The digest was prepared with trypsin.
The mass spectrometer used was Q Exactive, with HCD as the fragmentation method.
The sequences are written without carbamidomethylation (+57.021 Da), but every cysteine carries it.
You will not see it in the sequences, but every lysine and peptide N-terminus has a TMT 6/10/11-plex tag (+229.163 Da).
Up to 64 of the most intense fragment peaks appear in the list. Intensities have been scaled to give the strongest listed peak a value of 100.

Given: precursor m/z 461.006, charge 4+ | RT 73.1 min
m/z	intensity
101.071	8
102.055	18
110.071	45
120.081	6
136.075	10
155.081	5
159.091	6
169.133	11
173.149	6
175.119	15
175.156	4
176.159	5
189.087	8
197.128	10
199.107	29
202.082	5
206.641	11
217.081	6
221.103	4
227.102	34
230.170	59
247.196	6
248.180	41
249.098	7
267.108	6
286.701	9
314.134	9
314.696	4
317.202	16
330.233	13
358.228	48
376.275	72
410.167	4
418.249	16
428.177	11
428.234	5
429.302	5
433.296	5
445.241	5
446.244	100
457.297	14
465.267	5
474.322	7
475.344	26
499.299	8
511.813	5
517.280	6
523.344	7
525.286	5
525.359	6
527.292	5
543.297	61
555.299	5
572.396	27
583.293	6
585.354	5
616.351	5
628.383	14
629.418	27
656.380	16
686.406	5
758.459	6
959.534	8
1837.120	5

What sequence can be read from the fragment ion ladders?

The precursor sits at m/z 461.006 with charge 4+, so the neutral mass is 1839.995 Da.

y fragments, read from the C-terminus, starting with one water and one proton (19.018):
y1 376.275: +357.257 = K(+229.16)
y2 475.344: +99.069 = V
y3 572.396: +97.052 = P
y4 629.418: +57.022 = G
y5 758.459: +129.041 = E
y7 959.534: +201.075 = maybe N + S; order not shown
Mass difference, last y ion to MH+: 881.47 = residues not identified by this step

b ions, from the N-terminus, starting at a proton (1.007):
b1 317.202: +316.195 = S with the terminal +229.16
b2 446.244: +129.042 = E
b3 543.297: +97.053 = P
b4 656.380: +113.083 = L/I

Given the precursor mass, the b ion at 656.380 and the y ion at 959.534 break bonds that are 226.10 apart: maybe E + P; order not shown

From these steps alone: SEPL[gap 226.10][gap 201.075]EGPVK. L is written for L/I.

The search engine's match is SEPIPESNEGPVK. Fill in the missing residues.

The gap of 226.10 is PE, calculated 226.095.
The gap of 201.075 is SN, calculated 201.075.
The whole peptide comes to 1839.998 Da, against 1839.995 measured.

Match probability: 99%
Explained peaks:
446.244 b2
376.275 y1
543.297 b3
230.170 tag ion
227.102 int(EP)
199.107 int(EP-CO)
629.418 y4
572.396 y3
475.344 y2
102.055 imm E
656.380 b4
317.202 b1
418.249 a2
628.383 a4
428.177 int(PESN)
169.133 int(PV-CO)
197.128 int(PV)
286.701 y3 2+
314.134 int(PES)
189.087 int(ES-CO)
959.534 y7
758.459 y5
217.081 int(ES)
155.081 int(GP)
428.234 b2-H2O
202.082 int(SN)
525.286 b3-H2O